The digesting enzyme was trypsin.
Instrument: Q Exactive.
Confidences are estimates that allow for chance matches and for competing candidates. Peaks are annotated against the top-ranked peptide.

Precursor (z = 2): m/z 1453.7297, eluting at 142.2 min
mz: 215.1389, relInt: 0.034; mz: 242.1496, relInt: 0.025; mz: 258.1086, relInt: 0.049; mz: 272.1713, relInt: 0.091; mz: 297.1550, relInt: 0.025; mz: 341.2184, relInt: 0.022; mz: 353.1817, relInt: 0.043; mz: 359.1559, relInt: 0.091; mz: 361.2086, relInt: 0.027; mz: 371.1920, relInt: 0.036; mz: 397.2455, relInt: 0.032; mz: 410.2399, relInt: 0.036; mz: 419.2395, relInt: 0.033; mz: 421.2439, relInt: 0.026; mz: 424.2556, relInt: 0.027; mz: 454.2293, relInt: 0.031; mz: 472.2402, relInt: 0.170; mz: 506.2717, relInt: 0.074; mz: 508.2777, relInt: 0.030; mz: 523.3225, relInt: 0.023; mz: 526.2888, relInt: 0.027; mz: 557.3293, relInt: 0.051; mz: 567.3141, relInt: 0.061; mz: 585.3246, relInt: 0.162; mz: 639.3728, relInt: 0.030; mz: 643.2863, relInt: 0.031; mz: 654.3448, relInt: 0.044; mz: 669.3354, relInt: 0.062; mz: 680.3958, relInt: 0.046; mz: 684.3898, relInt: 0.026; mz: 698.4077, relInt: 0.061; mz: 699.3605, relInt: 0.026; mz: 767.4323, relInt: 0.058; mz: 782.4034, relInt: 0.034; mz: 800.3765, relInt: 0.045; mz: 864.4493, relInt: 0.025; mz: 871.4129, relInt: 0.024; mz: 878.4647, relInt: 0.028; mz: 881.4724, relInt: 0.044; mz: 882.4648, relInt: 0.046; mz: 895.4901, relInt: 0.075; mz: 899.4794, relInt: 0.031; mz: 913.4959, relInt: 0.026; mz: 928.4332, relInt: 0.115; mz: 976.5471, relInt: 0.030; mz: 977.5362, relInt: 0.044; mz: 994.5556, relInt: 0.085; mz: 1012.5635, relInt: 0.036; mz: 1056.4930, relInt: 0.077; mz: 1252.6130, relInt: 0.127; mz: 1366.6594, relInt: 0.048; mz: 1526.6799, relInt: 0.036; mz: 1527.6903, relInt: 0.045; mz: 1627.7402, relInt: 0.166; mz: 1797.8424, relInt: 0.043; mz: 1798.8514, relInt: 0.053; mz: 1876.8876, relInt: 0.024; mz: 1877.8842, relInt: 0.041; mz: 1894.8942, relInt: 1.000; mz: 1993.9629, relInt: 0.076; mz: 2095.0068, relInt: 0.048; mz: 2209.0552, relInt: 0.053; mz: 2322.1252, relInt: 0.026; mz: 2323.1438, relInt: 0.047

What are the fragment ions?
y2: 272.1713
y3: 419.2395
y4: 506.2717
y5: 669.3354
y6: 800.3765
y7: 871.4129
y8: 928.4332
y9: 1056.4930
y11: 1252.6130
y12: 1366.6594
y13: 1526.6799
y14: 1627.7402
y16: 1797.8424
y17: 1894.8942
y18: 1993.9629
y19: 2095.0068
y20: 2209.0552
y21: 2322.1252
b2: 215.1389
b4: 472.2402
b5: 585.3246
b6: 698.4077
b8: 913.4959
b9: 1012.5635
y17-H2O: 1876.8876
b4-H2O: 454.2293
b5-H2O: 567.3141
b6-H2O: 680.3958
b8-H2O: 895.4901
b9-H2O: 994.5556
a5: 557.3293
QI internal: 242.1496
EQ internal: 258.1086
ILN internal: 341.2184
EQI-H2O internal: 353.1817
TEQ internal: 359.1559
EQI internal: 371.1920
PGITC(cam)N internal: 643.2863
y13 13C: 1527.6903
y16 13C: 1798.8514
y17-H2O 13C: 1877.8842
y21 13C: 2323.1438

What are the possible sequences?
{"LTEQILNTVPGITC(cam)NPVQGAMYSFPR": "confident"}

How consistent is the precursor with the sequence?
Theory gives m/z 1453.7306; the error is then -0.6 ppm.

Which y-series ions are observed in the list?
y2, y3, y4, y5, y6, y7, y8, y9, y11, y12, y13, y14, y16, y17, y18, y19, y20 and y21.